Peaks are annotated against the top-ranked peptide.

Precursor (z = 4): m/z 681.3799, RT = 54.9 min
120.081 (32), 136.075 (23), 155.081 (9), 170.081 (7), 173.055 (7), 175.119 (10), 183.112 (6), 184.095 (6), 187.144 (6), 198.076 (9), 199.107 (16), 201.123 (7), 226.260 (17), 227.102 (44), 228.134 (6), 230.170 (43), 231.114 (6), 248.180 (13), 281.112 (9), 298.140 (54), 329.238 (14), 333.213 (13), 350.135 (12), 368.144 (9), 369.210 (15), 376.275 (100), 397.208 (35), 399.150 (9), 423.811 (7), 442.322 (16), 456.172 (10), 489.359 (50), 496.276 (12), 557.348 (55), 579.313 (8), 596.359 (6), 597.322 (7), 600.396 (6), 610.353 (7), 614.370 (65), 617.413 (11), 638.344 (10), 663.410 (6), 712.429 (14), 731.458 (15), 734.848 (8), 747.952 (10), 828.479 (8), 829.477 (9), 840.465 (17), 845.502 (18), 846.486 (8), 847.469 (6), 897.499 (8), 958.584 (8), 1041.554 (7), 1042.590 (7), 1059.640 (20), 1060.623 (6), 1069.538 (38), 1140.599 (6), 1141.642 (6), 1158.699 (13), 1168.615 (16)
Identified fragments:
376.275,y1
489.359,y2
617.413,y3
731.458,y4
845.502,y5
958.584,y6
1059.640,y7
1158.699,y8
329.238,b1
442.322,b2
557.348,b3
614.370,b4
840.465,b6
1069.538,b9
1168.615,b10
600.396,y3-NH3
828.479,y5-NH3
596.359,b4-H2O
155.081,int GP
173.055,int N[+0.9840]G
183.112,int VT-H2O
199.107,int PE-CO
201.123,int VT
227.102,int PE
228.134,int LN
298.140,int PEA
397.208,int VPEA
399.150,int N[+0.9840]GPE
456.172,int PEGDG
496.276,int PEAVV
597.322,int PEAVVT
230.170,whole tag
Assignment: [+229.1629]-VLN[+0.9840]GPEGDGVPEAVVTLNNQIK[+229.1629]
ID confidence: 99%
PTMs: a TMT 6/10/11-plex tag on the N-terminus, deamidation on N3 and a TMT 6/10/11-plex tag on K22
Formula: C114[13C]8H202N28[15N]2O39
Intensity explained: 70%
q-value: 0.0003
Precursor neutral mass: 2721.490 Da

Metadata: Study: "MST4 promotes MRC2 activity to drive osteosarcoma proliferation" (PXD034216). The sample analysed here came from Homo sapiens. The sample: strain: SaOS-2; material: osteosarcoma cells; tmt mix: MST4 overexpression and empty vector control, three replicates each. The enzyme used for digestion was trypsin. Fragmentation was carried out by HCD, with Orbitrap Fusion as the instrument.